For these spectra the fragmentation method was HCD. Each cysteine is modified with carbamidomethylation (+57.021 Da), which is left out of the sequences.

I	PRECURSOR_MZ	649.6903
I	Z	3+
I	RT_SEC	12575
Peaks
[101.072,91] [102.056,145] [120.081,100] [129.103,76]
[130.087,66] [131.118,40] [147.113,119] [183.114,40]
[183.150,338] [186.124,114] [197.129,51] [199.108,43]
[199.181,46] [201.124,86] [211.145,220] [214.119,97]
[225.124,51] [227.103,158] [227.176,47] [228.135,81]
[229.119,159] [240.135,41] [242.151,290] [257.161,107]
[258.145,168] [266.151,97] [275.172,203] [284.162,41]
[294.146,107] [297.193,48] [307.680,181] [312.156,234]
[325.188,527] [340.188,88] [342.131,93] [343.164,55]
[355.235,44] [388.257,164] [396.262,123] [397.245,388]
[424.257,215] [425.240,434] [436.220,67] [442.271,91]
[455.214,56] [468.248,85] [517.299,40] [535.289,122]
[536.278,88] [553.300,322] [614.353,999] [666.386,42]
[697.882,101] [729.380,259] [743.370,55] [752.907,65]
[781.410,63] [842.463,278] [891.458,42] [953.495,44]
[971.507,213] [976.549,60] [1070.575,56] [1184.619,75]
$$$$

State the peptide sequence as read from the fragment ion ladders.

Precursor neutral mass is 1946.049 Da (m/z 649.6903, charge state 3+).

y series, read from the C-terminus, beginning at water plus a proton (19.018):
y1 147.113: +128.095 = K
y2 275.172: +128.059 = Q
y3 388.257: +113.085 = L/I
y4 517.299: +129.042 = E
y5 614.353: +97.054 = P
y6 729.380: +115.027 = D
y7 842.463: +113.083 = L/I
y8 971.507: +129.044 = E
y9 1070.575: +99.068 = V
y10 1184.619: +114.044 = N
Difference between MH+ and the last y ion: 762.44 = unidentified residues

From a start of one proton (1.007), the b ions read from the N-terminal end:
b(n) 312.156: +311.149 = unidentified residues
b(n) 425.240: +113.084 = L/I
b(n) 553.300: +128.060 = Q
b(n) 976.549: +423.249 = unidentified residues

From b 553.300, y 1184.619 and the neutral mass: 210.14 = a gap that fits L/I + P (order open)

Together the steps give <311.149>LQ<210.14>NVELDPELQK, with each open stretch written as its mass. Any L could be I.

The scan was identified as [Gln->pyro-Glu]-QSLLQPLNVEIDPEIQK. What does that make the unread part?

311.149 Da is [Gln->pyro-Glu]-QSL, whose residues add up to 311.148.
210.14 Da is PL, whose residues add up to 210.137.
Its calculated mass is 1946.036 Da, and the precursor gives 1946.049.

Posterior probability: 99%
Peaks accounted for:
- immonium Q, 101.072
- immonium E, 102.056
- y1-H2O, 129.103
- y1-NH3, 130.087
- y1, 147.113
- SL-H2O internal, 183.114
- PL-CO internal, 183.150
- NV-CO internal, 186.124
- PE-CO internal, 199.108
- LL-CO internal, 199.181
- SL internal, 201.124
- PL internal, 211.145
- NV internal, 214.119
- PE internal, 227.103
- LL internal, 227.176
- LN internal, 228.135
- VE internal, 229.119
- LQ internal, 242.151
- y2-H2O, 257.161
- y2-NH3, 258.145
- y2, 275.172
- a3, 284.162
- b3-H2O, 294.146
- y5++, 307.680
- b3, 312.156
- PLN internal, 325.188
- PEI internal, 340.188
- DPE internal, 342.131
- NVE internal, 343.164
- LLQ internal, 355.235
- y3, 388.257
- a4, 397.245
- PLNV internal, 424.257
- b4, 425.240
- SLLQ internal, 442.271
- EIDP internal, 455.214
- PEIQ internal, 468.248
- y4, 517.299
- b5-H2O, 535.289
- b5-NH3, 536.278
- b5, 553.300
- y5, 614.353
- PLNVEI internal, 666.386
- y12++, 697.882
- y6, 729.380
- y13-H2O++, 752.907
- y7, 842.463
- y8-H2O, 953.495
- y8, 971.507
- b9, 976.549
- y9, 1070.575
- y10, 1184.619